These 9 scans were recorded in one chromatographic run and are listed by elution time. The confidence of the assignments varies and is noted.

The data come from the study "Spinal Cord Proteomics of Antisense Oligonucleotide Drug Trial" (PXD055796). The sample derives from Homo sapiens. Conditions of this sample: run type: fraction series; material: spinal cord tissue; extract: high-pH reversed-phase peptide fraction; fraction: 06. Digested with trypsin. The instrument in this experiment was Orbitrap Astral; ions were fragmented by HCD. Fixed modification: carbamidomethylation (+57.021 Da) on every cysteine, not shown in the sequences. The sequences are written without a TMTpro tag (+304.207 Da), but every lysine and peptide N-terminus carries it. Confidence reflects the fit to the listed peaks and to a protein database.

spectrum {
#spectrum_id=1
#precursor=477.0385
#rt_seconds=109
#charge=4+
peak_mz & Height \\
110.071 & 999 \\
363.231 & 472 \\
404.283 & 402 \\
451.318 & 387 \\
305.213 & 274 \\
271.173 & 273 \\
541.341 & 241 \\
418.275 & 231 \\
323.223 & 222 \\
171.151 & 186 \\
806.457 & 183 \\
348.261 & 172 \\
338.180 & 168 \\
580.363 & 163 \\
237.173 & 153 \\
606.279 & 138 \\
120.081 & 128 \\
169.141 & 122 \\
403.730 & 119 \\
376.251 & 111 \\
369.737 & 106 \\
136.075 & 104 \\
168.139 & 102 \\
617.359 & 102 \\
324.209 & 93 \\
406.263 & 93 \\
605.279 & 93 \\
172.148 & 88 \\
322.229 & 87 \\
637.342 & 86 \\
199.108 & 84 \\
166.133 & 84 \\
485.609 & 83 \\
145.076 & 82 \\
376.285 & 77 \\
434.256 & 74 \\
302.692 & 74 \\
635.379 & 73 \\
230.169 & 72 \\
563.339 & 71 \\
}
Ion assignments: nothing assigned
Best candidate: not identified

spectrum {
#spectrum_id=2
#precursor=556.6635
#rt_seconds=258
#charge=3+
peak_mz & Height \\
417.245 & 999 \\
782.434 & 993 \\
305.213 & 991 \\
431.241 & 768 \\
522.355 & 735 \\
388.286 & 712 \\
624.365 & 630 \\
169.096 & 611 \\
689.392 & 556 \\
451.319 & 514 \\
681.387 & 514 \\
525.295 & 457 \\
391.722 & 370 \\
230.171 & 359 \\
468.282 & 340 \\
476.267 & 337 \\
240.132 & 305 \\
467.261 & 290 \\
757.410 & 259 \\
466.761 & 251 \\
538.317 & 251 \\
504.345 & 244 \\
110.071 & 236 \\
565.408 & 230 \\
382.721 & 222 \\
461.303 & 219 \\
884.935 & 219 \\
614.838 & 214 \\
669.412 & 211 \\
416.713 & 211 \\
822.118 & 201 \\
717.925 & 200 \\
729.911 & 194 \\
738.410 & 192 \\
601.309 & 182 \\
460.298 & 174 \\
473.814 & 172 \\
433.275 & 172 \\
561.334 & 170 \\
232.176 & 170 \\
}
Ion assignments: nothing assigned
Best candidate: unassigned

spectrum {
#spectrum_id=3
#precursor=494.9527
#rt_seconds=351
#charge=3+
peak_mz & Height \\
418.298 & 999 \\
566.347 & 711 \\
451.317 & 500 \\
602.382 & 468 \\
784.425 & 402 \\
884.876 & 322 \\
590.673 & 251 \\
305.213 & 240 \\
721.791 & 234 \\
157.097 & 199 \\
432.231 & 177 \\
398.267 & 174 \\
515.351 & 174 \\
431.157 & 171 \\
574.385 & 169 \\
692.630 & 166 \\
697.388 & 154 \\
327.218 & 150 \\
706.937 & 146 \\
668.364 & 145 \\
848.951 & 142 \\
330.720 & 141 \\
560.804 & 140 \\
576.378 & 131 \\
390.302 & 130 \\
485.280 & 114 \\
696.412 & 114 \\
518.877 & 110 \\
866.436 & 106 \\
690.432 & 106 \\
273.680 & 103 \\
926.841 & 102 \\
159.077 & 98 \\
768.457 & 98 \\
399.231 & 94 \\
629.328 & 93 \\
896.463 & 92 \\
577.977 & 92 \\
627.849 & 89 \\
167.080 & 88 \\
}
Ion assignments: 451.317 y1; 566.347 y2; 697.388 y3; 784.425 y4; 418.298 b1; 515.351 b2; 602.382 b3; 432.231 y5-H2O 2+; 768.457 b5-H2O; 390.302 a1; 574.385 a3; 431.157 PSMD internal; 305.213 intact tag
Best candidate: LPSPSMDK (confident, 98%)
Intensity explained: 54%; Taxon: Homo sapiens

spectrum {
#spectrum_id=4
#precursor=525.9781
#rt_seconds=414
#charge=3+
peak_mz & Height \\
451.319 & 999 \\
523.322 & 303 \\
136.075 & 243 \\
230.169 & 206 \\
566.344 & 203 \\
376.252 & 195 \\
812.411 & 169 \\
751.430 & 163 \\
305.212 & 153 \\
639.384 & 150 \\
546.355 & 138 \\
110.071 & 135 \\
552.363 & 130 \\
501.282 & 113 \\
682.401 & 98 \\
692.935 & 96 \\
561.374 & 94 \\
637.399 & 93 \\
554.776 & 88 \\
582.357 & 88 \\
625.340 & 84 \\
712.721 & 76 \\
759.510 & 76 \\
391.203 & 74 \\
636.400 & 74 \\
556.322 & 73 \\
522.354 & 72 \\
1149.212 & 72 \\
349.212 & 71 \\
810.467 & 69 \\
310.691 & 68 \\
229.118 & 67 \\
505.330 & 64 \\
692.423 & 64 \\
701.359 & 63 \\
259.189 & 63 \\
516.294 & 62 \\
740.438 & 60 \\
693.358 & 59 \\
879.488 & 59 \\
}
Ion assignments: 451.319 y1; 566.344 y2; 376.252 b1; 810.467 b5; 879.488 b6-H2O; 136.075 imm Y; 305.212 intact tag
Best candidate: ALSYASLDK (likely, 75%); else anything else (unlikely, 25%)

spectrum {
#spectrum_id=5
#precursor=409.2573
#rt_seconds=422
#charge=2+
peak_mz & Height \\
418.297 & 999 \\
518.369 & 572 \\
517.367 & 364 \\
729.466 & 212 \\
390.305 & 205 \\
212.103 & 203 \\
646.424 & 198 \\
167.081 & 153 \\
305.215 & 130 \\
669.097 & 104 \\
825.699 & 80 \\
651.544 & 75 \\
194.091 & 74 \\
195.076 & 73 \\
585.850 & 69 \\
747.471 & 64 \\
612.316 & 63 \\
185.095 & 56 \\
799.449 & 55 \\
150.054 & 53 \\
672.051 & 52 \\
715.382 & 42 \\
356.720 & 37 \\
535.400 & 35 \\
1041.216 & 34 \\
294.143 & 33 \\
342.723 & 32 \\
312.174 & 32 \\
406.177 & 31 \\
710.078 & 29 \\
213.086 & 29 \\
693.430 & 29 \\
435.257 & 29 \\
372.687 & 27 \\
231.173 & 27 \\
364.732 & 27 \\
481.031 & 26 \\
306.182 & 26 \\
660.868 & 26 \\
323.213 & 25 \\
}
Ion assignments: nothing assigned
Best candidate: no reliable match

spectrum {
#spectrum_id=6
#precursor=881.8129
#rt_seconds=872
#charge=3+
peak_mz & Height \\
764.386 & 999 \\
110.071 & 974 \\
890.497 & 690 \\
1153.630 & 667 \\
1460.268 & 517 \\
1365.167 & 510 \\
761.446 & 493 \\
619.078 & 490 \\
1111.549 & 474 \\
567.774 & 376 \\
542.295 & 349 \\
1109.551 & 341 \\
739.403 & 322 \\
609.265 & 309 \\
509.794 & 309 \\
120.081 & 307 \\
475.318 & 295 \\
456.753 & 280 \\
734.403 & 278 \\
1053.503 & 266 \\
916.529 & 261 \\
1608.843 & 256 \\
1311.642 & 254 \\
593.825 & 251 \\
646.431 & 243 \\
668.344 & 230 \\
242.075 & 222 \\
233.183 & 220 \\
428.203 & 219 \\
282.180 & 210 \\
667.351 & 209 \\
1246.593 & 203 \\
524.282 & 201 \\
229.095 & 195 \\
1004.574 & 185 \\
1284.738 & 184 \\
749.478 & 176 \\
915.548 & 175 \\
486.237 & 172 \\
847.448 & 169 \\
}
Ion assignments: 761.446 y3; 890.497 y4; 1284.738 y8; 475.318 b2; 847.448 b5; 1109.551 b7; 1246.593 b8; 764.386 b11 2+; 282.180 LPA internal; 110.071 imm H; 120.081 imm F
Best candidate: IGDQEFDHLPALLEFYK (probable, 85%); else anything else (unlikely, 15%)
Intensity explained: 36%; Taxon: Homo sapiens

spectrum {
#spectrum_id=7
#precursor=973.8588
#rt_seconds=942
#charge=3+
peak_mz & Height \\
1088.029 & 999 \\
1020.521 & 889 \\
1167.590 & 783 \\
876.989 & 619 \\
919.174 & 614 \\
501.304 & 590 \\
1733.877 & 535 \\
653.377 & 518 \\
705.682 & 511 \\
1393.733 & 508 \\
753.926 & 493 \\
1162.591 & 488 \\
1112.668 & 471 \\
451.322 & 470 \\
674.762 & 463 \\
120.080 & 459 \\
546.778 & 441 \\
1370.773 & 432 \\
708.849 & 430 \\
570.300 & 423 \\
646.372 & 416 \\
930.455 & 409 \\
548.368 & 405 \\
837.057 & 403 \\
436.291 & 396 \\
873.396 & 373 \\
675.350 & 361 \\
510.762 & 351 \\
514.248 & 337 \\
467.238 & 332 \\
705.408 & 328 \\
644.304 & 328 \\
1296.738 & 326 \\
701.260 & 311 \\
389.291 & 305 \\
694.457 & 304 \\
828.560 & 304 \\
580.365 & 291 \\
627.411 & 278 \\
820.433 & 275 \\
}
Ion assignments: 451.322 y1; 580.365 y2; 1296.738 y9; 876.989 y14 2+; 705.408 b4; 820.433 b5; 1020.521 b7; 1167.590 b8; 1733.877 b15-H2O; 120.080 imm F
Best candidate: LTADDEAFLSANAGAILSQFEK (probable, 90%)
Intensity explained: 28%; Taxon: Homo sapiens

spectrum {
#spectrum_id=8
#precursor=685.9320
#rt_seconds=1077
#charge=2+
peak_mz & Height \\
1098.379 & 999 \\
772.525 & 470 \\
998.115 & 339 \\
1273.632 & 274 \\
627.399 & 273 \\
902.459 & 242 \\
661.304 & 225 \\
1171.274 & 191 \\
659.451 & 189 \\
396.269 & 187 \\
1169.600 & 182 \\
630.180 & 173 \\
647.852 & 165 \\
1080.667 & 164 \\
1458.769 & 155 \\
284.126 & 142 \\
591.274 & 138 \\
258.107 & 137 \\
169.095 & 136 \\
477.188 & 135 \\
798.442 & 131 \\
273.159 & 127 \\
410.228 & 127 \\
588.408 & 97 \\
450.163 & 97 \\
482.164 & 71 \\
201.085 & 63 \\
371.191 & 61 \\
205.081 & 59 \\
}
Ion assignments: nothing assigned
Best candidate: not identified

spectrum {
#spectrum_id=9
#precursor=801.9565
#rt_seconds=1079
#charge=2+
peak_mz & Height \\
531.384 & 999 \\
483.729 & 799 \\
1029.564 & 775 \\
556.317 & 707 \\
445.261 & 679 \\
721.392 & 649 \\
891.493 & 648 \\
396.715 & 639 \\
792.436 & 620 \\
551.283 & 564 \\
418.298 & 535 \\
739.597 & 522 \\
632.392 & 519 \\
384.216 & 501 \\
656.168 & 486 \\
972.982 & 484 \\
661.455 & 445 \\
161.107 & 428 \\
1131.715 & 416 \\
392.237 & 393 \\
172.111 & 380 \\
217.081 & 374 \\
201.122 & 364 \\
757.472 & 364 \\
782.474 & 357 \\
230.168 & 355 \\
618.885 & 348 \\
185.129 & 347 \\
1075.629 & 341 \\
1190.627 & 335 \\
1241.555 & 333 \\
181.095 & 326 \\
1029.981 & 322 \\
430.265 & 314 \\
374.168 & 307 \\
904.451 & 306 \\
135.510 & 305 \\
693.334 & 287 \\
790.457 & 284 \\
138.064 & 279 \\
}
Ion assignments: nothing assigned
Best candidate: unassigned